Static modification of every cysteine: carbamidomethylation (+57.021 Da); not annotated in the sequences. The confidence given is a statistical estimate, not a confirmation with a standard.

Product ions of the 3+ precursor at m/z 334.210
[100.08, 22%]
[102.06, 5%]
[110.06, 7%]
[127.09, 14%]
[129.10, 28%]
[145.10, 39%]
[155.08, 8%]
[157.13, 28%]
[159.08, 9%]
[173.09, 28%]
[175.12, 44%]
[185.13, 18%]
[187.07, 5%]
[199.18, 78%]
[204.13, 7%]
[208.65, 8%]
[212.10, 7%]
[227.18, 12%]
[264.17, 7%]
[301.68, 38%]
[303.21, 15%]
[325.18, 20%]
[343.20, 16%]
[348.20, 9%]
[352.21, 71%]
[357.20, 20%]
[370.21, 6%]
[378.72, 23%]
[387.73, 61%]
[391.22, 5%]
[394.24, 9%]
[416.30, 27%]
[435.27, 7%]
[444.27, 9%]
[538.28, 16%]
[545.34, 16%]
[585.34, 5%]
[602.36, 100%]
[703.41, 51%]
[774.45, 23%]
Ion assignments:
102.06: E immonium
145.10: AT-CO internal
155.08: AT-H2O internal
157.13: IA-CO internal
159.08: TG internal
173.09: AT internal
175.12: y1
185.13: IA internal
187.07: GE internal
199.18: a2
208.65: y3²⁺
227.18: b2
264.17: y4-H2O²⁺
301.68: y5²⁺
303.21: y2
343.20: y6-H2O²⁺
352.21: y6²⁺
378.72: y7-H2O²⁺
387.73: y7²⁺
416.30: y3
435.27: y8-H2O²⁺
444.27: y8²⁺
545.34: y4
585.34: y5-NH3
602.36: y5
703.41: y6
774.45: y7
Putative IDs:
- IIATGELKR (99%)
Modified residues: none; Cleavages seen: 8 of 8; Taxon: Burkholderia thailandensis; Observed mass: 999.608 Da

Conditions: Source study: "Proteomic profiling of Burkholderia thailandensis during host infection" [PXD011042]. Species listed for the study: Homo sapiens and Burkholderia thailandensis. Recorded for this sample: extract: total lysate (input); fraction: gel band 9. The proteins had been digested by trypsin. Spectra from Q Exactive.